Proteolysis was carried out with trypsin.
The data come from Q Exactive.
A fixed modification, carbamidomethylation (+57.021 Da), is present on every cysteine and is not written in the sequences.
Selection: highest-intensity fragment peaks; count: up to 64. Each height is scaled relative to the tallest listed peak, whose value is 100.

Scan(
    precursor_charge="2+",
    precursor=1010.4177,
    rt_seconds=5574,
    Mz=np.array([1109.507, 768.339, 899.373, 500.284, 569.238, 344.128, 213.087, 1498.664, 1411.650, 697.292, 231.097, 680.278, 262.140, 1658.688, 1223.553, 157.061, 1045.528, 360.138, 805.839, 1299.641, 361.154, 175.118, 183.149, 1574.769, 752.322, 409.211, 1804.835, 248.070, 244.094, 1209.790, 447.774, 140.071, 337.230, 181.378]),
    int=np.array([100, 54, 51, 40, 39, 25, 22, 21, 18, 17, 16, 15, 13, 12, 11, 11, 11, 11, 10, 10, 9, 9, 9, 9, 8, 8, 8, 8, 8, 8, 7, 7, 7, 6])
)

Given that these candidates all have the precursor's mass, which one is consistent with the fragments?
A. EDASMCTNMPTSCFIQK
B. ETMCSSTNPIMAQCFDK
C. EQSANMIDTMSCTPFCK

ETMCSSTNPIMAQCFDK, listed as B.

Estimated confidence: almost certain
Fragment assignments: 213.087 [b2-H2O], 231.097 [b2], 248.070 [internal-CS], 262.140 [y2], 344.128 [b3-H2O], 409.211 [y3], 569.238 [y4], 680.278 [y5-NH3], 697.292 [y5], 768.339 [y6], 899.373 [y7], 1109.507 [y9], 1223.553 [y10], 1411.650 [y12], 1498.664 [y13], 1658.688 [y14]